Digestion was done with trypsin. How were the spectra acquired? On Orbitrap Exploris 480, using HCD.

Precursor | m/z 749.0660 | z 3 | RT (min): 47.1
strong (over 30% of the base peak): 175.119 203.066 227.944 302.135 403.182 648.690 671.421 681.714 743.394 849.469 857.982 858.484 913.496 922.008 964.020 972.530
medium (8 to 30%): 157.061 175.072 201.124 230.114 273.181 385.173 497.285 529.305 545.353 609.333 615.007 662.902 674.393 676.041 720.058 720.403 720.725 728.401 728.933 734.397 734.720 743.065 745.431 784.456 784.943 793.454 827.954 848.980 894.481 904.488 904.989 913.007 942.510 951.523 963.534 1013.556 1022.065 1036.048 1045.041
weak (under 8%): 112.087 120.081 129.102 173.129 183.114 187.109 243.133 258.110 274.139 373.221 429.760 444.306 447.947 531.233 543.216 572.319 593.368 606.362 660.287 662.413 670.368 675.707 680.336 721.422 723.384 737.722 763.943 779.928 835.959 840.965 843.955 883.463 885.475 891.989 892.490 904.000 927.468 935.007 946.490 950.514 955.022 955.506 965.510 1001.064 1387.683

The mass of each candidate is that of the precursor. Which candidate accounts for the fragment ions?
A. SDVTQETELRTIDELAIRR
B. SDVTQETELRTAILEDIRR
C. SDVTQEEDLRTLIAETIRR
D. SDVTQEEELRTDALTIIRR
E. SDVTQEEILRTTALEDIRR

Option C, SDVTQEEDLRTLIAETIRR.

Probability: 0.99
Fragment assignments:
112.087 imm(R-NH3)
173.129 int(VT-CO)
175.072 a(2)
175.119 y(1)
183.114 int(VT-H2O)
201.124 int(VT)
203.066 b(2)
230.114 int(TQ)
258.110 int(QE)
273.181 y(4)(2+)
274.139 a(3)
302.135 b(3)
373.221 y(6)(2+)
385.173 b(4)-H2O
403.182 b(4)
429.760 y(7)(2+)
444.306 y(3)
531.233 b(5)
545.353 y(4)
606.362 y(10)-NH3(2+)
648.690 y(16)(3+)
660.287 b(6)
662.413 y(11)-H2O(2+)
662.902 y(11)-NH3(2+)
671.421 y(11)(2+)
674.393 y(5)
681.714 y(17)(3+)
720.058 y(18)(3+)
728.401 y(6)-NH3
728.933 y(12)(2+)
743.065 prec-H2O(3+)
743.394 prec-NH3(3+)
745.431 y(6)
784.456 y(13)-H2O(2+)
784.943 y(13)-NH3(2+)
793.454 y(13)(2+)
848.980 y(14)-H2O(2+)
849.469 y(14)-NH3(2+)
857.982 y(14)(2+)
858.484 y(14)(2+) iso1
913.007 y(15)-H2O(2+)
913.496 y(15)-NH3(2+)
922.008 y(15)(2+)
963.534 y(16)-H2O(2+)
964.020 y(16)-NH3(2+)
972.530 y(16)(2+)
1013.556 y(17)-NH3(2+)
1022.065 y(17)(2+)
1036.048 b(18)(2+)
1387.683 b(12)